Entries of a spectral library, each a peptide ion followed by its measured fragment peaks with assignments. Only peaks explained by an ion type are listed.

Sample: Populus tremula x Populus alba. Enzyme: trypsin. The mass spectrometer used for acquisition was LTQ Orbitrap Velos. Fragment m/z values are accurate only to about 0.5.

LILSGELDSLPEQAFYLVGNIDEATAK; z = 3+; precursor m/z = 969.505
319.28 ... 40 y3 | 390.24 ... 50 y4 | 519.35 ... 34 y5 | 613.47 ... 41 b6 | 634.47 ... 161 y6 | 635.42 ... 48 y6 iso1 |
708.52 ... 38 b7-H2O | 726.52 ... 108 b7 | 734.18 ... 94 b14(2+) | 807.73 ... 125 b15(2+) | 841.49 ... 73 b8 | 861.52 ... 286 y8 |
862.52 ... 100 y8 iso1 | 889.31 ... 118 b16(2+) | 918.54 ... 1000 y9 | 919.56 ... 342 y9 iso1 | 928.67 ... 98 b9 | 933.84 ... 100 y17(2+) |
945.76 ... 79 b17(2+) | 1017.59 ... 260 y10 | 1018.65 ... 160 y10 iso1 | 1023.73 ... 174 b19(2+) or b10-H2O | 1041.73 ... 284 b10 | 1042.75 ... 136 b10 iso1 |
1130.72 ... 146 y11 | 1137.52 ... 157 b21(2+) | 1276.81 ... 29 y12-NH3 | 1293.85 ... 46 y12 | 1440.90 ... 25 y13 | 1466.97 ... 61 b14
Match confidence: very high, 99%

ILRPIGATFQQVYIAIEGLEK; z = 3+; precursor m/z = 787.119
276.18 ... 39 y2 | 383.27 ... 54 b3 | 389.32 ... 38 y3 | 446.25 ... 411 y4 | 447.21 ... 43 y4 iso1 | 549.52 ... 102 b10(2+) |
557.24 ... 43 y5-H2O | 575.30 ... 273 y5 | 613.54 ... 293 b11(2+) | 654.15 ... 133 b12-H2O(2+) | 663.05 ... 941 b12(2+) | 688.41 ... 415 y6 |
689.46 ... 163 y6 iso1 | 721.44 ... 122 b7 | 744.59 ... 598 b13(2+) | 759.46 ... 630 y7 | 760.51 ... 214 y7 iso1 | 801.32 ... 185 b14(2+) |
822.46 ... 92 b8 | 827.65 ... 93 b15-H2O(2+) | 836.86 ... 533 b15(2+) | 872.62 ... 354 y8 | 873.59 ... 162 y8 iso1 | 893.30 ... 287 b16(2+) |
957.86 ... 470 b17(2+) | 969.69 ... 99 b9 | 986.09 ... 132 b18(2+) | 1035.68 ... 1000 y9 | 1036.67 ... 341 y9 iso1 | 1042.81 ... 94 b19(2+) |
1097.84 ... 70 b10 | 1098.84 ... 55 b10 iso1 | 1107.02 ... 73 b20(2+) | 1134.83 ... 162 y10 | 1135.76 ... 97 y10 iso1 | 1262.86 ... 191 y11 |
1263.83 ... 73 y11 iso1
Match confidence: very high, 99%

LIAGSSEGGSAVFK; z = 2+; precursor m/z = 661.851
199.16 ... 173 a2 | 227.08 ... 115 b2 | 294.13 ... 137 y2 | 298.22 ... 73 b3 | 355.27 ... 36 b4 | 393.25 ... 47 y3 |
424.25 ... 61 b5-H2O | 464.37 ... 79 y4 | 475.80 ... 69 y10-H2O(2+) | 539.93 ... 311 y12-H2O(2+) | 548.98 ... 575 y12(2+) | 652.90 ... 367 prec-H2O(2+) |
794.50 ... 221 y8 | 795.54 ... 107 y8 iso1 | 881.45 ... 323 y9 | 882.58 ... 187 y9 iso1 | 930.57 ... 71 b11 | 968.55 ... 143 y10 |
969.52 ... 92 y10 iso1 | 1011.65 ... 133 b12-H2O | 1025.59 ... 469 y11 | 1026.60 ... 208 y11 iso1 | 1029.61 ... 189 b12 | 1078.65 ... 92 y12-H2O |
1096.55 ... 1000 y12 | 1097.55 ... 484 y12 iso1 | 1158.61 ... 33 b13-H2O | 1176.72 ... 35 b13
Match confidence: very high, 99%

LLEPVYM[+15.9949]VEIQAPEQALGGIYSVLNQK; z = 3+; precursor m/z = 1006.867
601.41 ... 222 y5 | 688.47 ... 310 y6 | 809.11 ... 848 y15(2+) | 844.54 ... 363 y16(2+) or b7-H2O | 851.55 ... 803 y7 | 862.63 ... 300 b7 |
914.70 ... 595 b16(2+) | 961.66 ... 683 b8 | 964.80 ... 386 y8 | 1029.66 ... 343 y19(2+) | 1078.63 ... 1000 y10 | 1079.79 ... 723 y10 iso1 |
1084.87 ... 580 b20(2+) | 1090.65 ... 280 b9 | 1191.82 ... 367 y11 | 1203.75 ... 408 b10 | 1204.75 ... 353 b10 iso1 | 1284.00 ... 779 y23(2+) |
1331.90 ... 871 b11 | 1332.96 ... 535 b11 iso1 | 1402.89 ... 682 b12 | 1403.93 ... 402 b12 iso1
Match confidence: very high, 99%